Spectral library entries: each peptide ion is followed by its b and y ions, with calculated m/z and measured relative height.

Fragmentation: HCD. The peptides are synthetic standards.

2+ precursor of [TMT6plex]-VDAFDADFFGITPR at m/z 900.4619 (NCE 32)
175.119|7 [y1]
272.172|24 [y2]
329.239|48 [b1]
373.219|12 [y3]
419.235|2 [y7^2+]
444.266|100 [b2]
486.303|3 [y4]
515.303|23 [b3]
543.325|8 [y5]
662.371|13 [b4]
690.393|5 [y6]
777.398|49 [b5]
837.462|61 [y7]
848.435|5 [b6]
952.489|3 [y8]
963.462|43 [b7]
1023.526|28 [y9]
1110.531|6 [b8]
1138.553|4 [y10]
1257.599|2 [b9]
1285.621|2 [y11]
1314.620|3 [b10]
1356.658|5 [y12]
1471.685|1 [y13]

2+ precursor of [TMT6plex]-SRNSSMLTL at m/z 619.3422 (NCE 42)
132.102|30 [y1]
233.150|70 [y2]
317.202|8 [b1]
337.693|14 [b4^2+]
381.209|83 [b5^2+]
446.729|100 [b6^2+]
473.303|5 [b2]
503.271|47 [b7^2+]
553.795|21 [b8^2+]
587.346|6 [b3]
674.378|3 [b4]
761.410|35 [b5]
892.451|60 [b6]
921.482|5 [y8]
1005.535|11 [b7]

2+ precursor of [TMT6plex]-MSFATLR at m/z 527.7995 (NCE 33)
175.119|100 [y1]
288.203|6 [y2]
361.211|24 [b1]
389.251|2 [y3]
448.243|12 [b2]
460.288|4 [y4]
595.311|21 [b3]
607.356|5 [y5]
666.348|39 [b4]
694.388|26 [y6]
767.396|58 [b5]
880.480|18 [b6]

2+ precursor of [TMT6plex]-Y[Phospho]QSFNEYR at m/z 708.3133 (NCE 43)
175.119|84 [y1]
338.182|100 [y2]
467.225|10 [y3]
473.200|34 [b1]
581.268|10 [y4]
601.258|27 [b2]
688.290|27 [b3]
728.336|9 [y5]
815.368|9 [y6]
835.359|12 [b4]
943.427|9 [y7]
949.402|26 [b5]
1078.444|8 [b6]
1241.508|6 [b7]

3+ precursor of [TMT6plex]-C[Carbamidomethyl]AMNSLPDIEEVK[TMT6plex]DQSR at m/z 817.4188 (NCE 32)
175.119|16 [y1]
262.151|3 [y2]
390.201|69 [b1]
431.751|3 [y5^2+]
461.238|15 [b2]
481.285|17 [y6^2+]
505.237|6 [y4]
545.806|18 [y7^2+]
592.278|14 [b3]
610.328|5 [y8^2+]
666.870|100 [y9^2+]
706.321|18 [b4]
724.383|2 [y10^2+]
772.910|43 [y11^2+]
793.353|40 [b5]
829.452|8 [y12^2+]
862.494|7 [y5]
872.968|8 [y13^2+]
906.438|42 [b6]
929.989|8 [y14^2+]
961.563|4 [y6]
973.510|6 [b13^2+]
995.509|10 [y15^2+]
1031.028|58 [y16^2+]
1090.605|6 [y7]
1095.053|4 [b15^2+]
1118.517|36 [b8]
1138.569|16 [b16^2+]
1219.648|7 [y8]
1231.601|2 [b9]
1332.732|5 [y9]
1360.644|3 [b10]
1447.759|3 [y10]
1489.686|3 [b11]
1544.812|20 [y11]

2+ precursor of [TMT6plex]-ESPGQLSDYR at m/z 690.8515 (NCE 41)
175.119|27 [y1]
338.182|100 [y2]
359.213|20 [b1]
446.245|19 [b2]
453.209|2 [y3]
540.241|2 [y4]
600.319|9 [b4]
653.325|1 [y5]
728.378|18 [b5]
838.405|2 [y7]
841.462|3 [b6]
928.494|2 [b7]
935.458|8 [y8]
1022.490|8 [y9]
1043.521|11 [b8]

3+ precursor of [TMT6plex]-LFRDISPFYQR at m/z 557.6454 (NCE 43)
175.119|91 [y1]
303.178|14 [y2]
323.716|21 [b3^2+]
343.254|45 [b1]
355.685|17 [y5^2+]
381.229|100 [b4^2+]
437.771|11 [b5^2+]
466.241|26 [y3]
481.287|64 [b6^2+]
490.323|27 [b2]
529.813|18 [b7^2+]
591.307|3 [y9^2+]
603.348|42 [b8^2+]
613.309|36 [y4]
646.424|2 [b3]
664.841|5 [y10^2+]
684.879|6 [b9^2+]
710.362|74 [y5]
748.909|6 [b10^2+]
761.451|5 [b4]
797.394|35 [y6]
910.478|18 [y7]
961.567|3 [b6]
1025.505|11 [y8]
1205.688|3 [b8]

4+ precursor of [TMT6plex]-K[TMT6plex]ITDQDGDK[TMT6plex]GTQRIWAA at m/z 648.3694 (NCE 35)
294.218|13 [b1^2+]
350.760|7 [b2^2+]
401.284|13 [b3^2+]
458.797|93 [b4^2+]
522.826|13 [b5^2+]
580.340|100 [b6^2+]
608.851|7 [b7^2+]
616.357|7 [y5]
630.375|53 [y9^2+]
659.040|13 [b12^3+]
666.364|27 [b8^2+]
716.399|93 [y11^2+]
773.912|7 [y12^2+]
837.942|20 [y13^2+]

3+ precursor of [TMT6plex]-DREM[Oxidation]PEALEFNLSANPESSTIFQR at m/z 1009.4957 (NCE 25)
175.119|4 [y1]
303.178|3 [y2]
345.197|3 [b1]
389.192|3 [b4^2+]
450.246|9 [y3]
502.239|4 [b6^2+]
532.772|17 [y9^2+]
537.758|3 [b7^2+]
563.330|3 [y4]
589.794|7 [y10^2+]
594.300|6 [b8^2+]
658.821|16 [b9^2+]
664.378|3 [y5]
668.828|1 [y12^2+]
725.370|3 [y13^2+]
732.356|13 [b10^2+]
751.410|6 [y6]
777.376|1 [b4]
782.392|1 [y14^2+]
789.377|38 [b11^2+]
838.442|13 [y7]
845.919|48 [b12^2+]
855.926|1 [y15^2+]
889.435|38 [b13^2+]
924.954|35 [b14^2+]
967.484|6 [y8]
981.975|100 [b15^2+]
1030.501|3 [b16^2+]
1064.537|75 [y9]
1095.023|7 [b17^2+]
1125.556|1 [y20^2+]
1138.539|4 [b18^2+]
1178.580|30 [y10]
1182.055|1 [b19^2+]
1187.593|1 [b8]
1232.579|3 [b20^2+]
1249.617|20 [y11]
1289.121|6 [b21^2+]
1316.635|4 [b9]
1336.649|30 [y12]
1341.645|3 [y23^2+]
1362.655|1 [b22^2+]
1426.684|3 [b23^2+]
1449.733|4 [y13]
1463.704|1 [b10]
1563.776|3 [y14]
1577.747|1 [b11]
1710.845|1 [y15]

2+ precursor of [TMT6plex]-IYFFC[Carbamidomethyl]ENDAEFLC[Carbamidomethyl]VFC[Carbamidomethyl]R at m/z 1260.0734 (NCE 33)
175.119|21 [y1]
335.150|8 [y2]
343.254|100 [b1]
482.218|17 [y3]
506.318|83 [b2]
581.286|11 [y4]
653.386|67 [b3]
741.317|22 [y5]
800.454|38 [b4]
854.401|16 [y6]
960.485|22 [b5]
1001.470|33 [y7]
1089.528|21 [b6]
1130.512|12 [y8]
1201.549|95 [y9]
1203.571|10 [b7]
1316.576|15 [y10]
1318.598|51 [b8]
1389.635|11 [b9]
1430.619|27 [y11]
1518.677|24 [b10]
1559.662|16 [y12]
1665.746|10 [b11]
1719.692|26 [y13]
1778.830|5 [b12]
1866.761|21 [y14]

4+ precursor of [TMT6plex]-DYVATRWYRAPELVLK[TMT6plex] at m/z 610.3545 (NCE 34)
245.184|5 [y2^2+]
345.197|24 [b1]
376.276|61 [y1]
468.261|13 [b6^2+]
480.924|32 [b9^3+]
489.360|100 [y2]
504.603|8 [b10^3+]
508.260|14 [b2]
577.877|7 [y8^2+]
579.969|55 [b12^3+]
588.428|37 [y3]
607.329|16 [b3]
617.663|13 [b13^3+]
650.686|10 [b14^3+]
659.408|8 [y9^2+]
678.366|12 [b4]
688.381|7 [b15^3+]
698.740|41 [y15^3+]
701.512|24 [y4]
752.448|32 [y10^2+]
927.608|7 [y6]

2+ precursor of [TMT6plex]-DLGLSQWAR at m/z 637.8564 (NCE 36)
175.119|100 [y1]
246.156|5 [y2]
345.197|31 [b1]
432.235|6 [y3]
458.281|24 [b2]
515.303|17 [b3]
628.387|44 [b4]
647.326|7 [y5]
715.419|19 [b5]
760.410|6 [y6]
817.432|23 [y7]
843.477|41 [b6]
930.516|71 [y8]
1029.557|11 [b7]
1100.594|22 [b8]